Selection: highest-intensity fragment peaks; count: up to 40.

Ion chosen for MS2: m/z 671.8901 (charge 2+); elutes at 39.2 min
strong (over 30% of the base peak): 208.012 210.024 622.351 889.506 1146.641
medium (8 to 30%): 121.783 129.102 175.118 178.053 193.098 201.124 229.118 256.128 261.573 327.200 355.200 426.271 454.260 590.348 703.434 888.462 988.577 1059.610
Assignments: 590.348 y5 | 703.434 y6 | 889.506 y7 | 988.577 y8 | 1059.610 y9 | 1146.641 y10 | 622.351 y11^2 | 355.200 b4 | 454.260 b5 | 129.102 y1-H2O | 327.200 a4 | 426.271 a5 | 256.128 PSA internal
Top candidate: VPSAVWIVDTKK
Certainty: almost certain
Other contenders: -
PTMs: none; Elemental formula: C63H103N15O17; Calculated mass: 1341.7656 Da; Mass error: +0.0 ppm; Share of listed intensity explained: 53%; Backbone bonds with an ion: 7 of 11; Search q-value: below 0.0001; Source protein: Small ribosomal subunit protein uS2 (rpsB, A0A9R0NTT9); Taxon: Amycolatopsis mediterranei; Measured neutral mass: 1341.766 Da; Order taken from the database: V8-K12

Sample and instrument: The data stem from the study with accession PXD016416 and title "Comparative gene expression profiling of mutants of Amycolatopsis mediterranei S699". This sample is of Amycolatopsis mediterranei S699 origin. Sample details: material: cells. Digestion was done with trypsin. Spectra from Q Exactive.